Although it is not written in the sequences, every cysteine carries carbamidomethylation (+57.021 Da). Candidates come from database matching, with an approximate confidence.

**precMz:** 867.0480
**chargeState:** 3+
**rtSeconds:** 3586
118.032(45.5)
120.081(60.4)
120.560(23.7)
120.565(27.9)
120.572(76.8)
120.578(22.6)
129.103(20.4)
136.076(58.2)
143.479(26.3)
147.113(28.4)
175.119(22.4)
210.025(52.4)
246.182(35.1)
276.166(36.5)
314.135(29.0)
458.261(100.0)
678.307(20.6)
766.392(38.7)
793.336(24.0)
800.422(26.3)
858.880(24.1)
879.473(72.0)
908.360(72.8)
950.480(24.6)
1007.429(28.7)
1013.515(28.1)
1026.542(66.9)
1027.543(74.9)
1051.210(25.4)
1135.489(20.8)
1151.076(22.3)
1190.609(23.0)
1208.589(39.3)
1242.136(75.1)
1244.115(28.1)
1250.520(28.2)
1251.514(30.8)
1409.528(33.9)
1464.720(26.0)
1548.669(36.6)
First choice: RISDFFLFYCDQVDDATDDTR (99%)
Calculated mass: 2598.1333 Da
Error: -4.3 ppm
Matched intensity: 42%
From protein: Condensin complex subunit 1 (dpy-28, Q9U2M1)
Position in protein: 983-1003
Protein's organism: Caenorhabditis elegans
Neutral mass: 2598.122 Da
Residues whose order the peaks leave open: R1-F6, Y9-C10, A16-D19
What each peak is: 175.119: y(1), 276.166: y(2), 678.307: y(6), 793.336: y(7), 908.360: y(8), 1007.429: y(9), 1135.489: y(10), 1250.520: y(11), 766.392: b(6), 879.473: b(7), 1026.542: b(8), 120.081: F immonium, 136.076: Y immonium, 1027.543: b(8) iso1, 1251.514: y(11) iso1

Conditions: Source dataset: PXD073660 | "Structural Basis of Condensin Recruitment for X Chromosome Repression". Sample: Caenorhabditis elegans. Experimental condition: treatment: BS3 cross-linking; dose: 0.5 mM BS3; extract: in-gel trypsin digest of cross-linked bands. The sample was digested using trypsin. The instrument used was Orbitrap Ascend.